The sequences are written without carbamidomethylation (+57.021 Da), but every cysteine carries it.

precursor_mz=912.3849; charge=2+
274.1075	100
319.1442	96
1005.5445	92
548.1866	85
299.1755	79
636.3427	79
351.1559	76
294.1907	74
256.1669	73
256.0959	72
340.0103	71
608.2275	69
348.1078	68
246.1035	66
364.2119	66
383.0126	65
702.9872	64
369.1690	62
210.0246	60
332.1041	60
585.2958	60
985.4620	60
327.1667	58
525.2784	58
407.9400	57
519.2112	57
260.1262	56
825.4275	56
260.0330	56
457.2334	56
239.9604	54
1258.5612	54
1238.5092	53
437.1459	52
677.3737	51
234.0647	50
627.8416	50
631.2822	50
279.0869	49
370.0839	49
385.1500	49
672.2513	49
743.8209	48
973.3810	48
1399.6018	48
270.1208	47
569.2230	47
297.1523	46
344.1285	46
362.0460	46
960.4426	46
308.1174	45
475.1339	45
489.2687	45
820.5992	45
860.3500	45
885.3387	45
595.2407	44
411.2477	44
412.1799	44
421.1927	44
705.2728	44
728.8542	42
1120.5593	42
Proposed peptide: ADSYESMMSWFDNLK (confidence 90%)
Modified residues: none | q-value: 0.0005 | Protein's organism: Saccharomyces cerevisiae | Stretches of unproven order: A1-S3, Y4-E5, S6-W10, D12-K15
Peak assignments:
256.0959	b3-H2O
274.1075	b3
489.2687	y4
636.3427	y5
1258.5612	y10

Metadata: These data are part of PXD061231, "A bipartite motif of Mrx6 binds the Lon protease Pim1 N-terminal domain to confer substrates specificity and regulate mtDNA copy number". Origin (species): Saccharomyces cerevisiae. The sample: material: mitochondria. Enzyme used for proteolysis: trypsin. Acquisition was done on impact II. The peak lists were processed by MaxQuant, which moves fragments of known charge to their 1+ m/z.